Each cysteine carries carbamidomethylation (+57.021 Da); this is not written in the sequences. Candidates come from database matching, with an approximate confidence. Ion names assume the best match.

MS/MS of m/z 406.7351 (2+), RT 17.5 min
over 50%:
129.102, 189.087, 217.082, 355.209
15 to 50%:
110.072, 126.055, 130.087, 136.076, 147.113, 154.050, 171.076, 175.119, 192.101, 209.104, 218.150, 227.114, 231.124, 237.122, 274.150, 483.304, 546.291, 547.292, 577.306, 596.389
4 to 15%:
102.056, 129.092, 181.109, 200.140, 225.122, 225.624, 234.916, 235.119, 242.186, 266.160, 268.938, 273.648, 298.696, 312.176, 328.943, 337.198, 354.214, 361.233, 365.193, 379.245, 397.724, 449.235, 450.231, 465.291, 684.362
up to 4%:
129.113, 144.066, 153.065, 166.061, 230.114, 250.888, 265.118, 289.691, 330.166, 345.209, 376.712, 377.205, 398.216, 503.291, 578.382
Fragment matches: 102.056 immonium E, 110.072 immonium H, 129.102 y1-H2O+, 130.087 y1-NH3+, 147.113 y1+, 189.087 a2+, 200.140 y2-H2O+, 217.082 b2+, 218.150 y2+, 298.696 y5++, 330.166 b3+, 337.198 y3-H2O+, 354.214 y6-H2O++, 355.209 y3+, 379.245 internal-LKH, 465.291 y4-H2O+, 483.304 y4+, 577.306 b5-H2O+, 596.389 y5+
Match: SELKHAK (high)
Mods: none
Elemental formula: C35H61N11O11
Theoretical neutral mass: 811.4552 Da
Mass error: +0.5 ppm
Bond coverage: 5 of 6
Source protein: Delta-1-pyrroline-5-carboxylate synthase (ALDH18A1, P54886)
Taxon: Homo sapiens
Neutral mass: 811.456 Da

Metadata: Derived from Homo sapiens. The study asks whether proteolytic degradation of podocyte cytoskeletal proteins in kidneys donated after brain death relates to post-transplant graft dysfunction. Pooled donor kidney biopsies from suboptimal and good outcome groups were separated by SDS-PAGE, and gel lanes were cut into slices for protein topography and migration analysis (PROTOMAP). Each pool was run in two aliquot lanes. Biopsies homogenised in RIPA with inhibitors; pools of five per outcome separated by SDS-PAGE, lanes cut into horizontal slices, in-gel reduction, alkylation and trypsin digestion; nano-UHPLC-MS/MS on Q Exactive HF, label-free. Sample details: run type: fraction series; material: kidney cortex biopsy, pooled; fraction: gel slice 09. Digest: trypsin. The mass spectrometer was Q Exactive HF.